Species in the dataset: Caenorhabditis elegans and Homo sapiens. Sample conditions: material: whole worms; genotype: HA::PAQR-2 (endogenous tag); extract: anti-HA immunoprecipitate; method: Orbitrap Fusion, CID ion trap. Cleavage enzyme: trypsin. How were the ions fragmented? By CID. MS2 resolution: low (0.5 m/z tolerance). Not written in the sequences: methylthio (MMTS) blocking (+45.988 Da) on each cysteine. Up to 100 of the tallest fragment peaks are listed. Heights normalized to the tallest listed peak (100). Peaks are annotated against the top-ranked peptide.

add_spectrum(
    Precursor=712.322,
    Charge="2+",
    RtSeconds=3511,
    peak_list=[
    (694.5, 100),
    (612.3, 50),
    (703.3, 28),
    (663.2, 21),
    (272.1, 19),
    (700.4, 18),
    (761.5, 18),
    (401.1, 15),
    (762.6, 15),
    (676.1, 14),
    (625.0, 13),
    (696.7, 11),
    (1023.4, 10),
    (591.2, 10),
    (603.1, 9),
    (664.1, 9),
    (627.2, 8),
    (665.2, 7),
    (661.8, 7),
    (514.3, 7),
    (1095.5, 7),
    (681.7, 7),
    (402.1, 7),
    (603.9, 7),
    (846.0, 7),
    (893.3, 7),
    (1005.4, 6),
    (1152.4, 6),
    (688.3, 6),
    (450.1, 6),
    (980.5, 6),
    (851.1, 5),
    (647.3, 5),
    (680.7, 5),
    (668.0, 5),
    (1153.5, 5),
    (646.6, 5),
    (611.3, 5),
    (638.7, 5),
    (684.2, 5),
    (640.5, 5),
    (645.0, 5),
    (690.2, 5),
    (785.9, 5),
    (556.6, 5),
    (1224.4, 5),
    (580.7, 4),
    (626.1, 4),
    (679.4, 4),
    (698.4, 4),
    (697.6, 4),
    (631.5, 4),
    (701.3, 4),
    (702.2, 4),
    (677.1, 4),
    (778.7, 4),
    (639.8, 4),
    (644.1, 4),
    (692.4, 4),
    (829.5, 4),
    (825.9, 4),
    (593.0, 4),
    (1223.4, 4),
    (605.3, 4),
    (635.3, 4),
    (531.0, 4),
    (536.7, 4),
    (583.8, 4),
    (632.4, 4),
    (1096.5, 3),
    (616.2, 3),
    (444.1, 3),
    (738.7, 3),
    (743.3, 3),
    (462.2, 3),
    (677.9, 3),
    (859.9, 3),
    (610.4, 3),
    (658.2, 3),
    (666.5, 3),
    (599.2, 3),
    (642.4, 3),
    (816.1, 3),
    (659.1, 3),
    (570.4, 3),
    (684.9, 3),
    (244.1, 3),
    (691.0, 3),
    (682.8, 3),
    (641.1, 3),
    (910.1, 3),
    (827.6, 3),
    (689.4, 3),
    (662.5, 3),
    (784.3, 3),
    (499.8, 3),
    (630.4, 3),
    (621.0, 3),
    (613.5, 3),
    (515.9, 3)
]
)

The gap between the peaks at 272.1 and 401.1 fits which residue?
Observed 129.0, residue mass 129.0, matched to glutamate (E).

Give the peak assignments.
y2 +PR	272.1
y3 +E	401.1
y5 +CL	663.2
y8 +SMV	980.5
y9 +D	1095.5
y10 +Q	1223.4
y10(2+)	612.3
b4	444.1
b7 +SMV	761.5
b9 +CL	1023.4
b10 +E	1152.4
y10-H2O(2+)	603.1
b7-H2O	743.3
b9-H2O	1005.4
precursor-H2O(2+)	703.3
y5 13C	664.1
y9 13C	1096.5
b10 13C	1153.5

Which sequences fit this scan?
TVQDSMVCLEPR
Conf.: 0.99

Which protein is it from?
Kynureninase (kynu-1, Q18026, Caenorhabditis elegans), residues 195 to 206.

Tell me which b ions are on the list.
b4, b7, b9 and b10.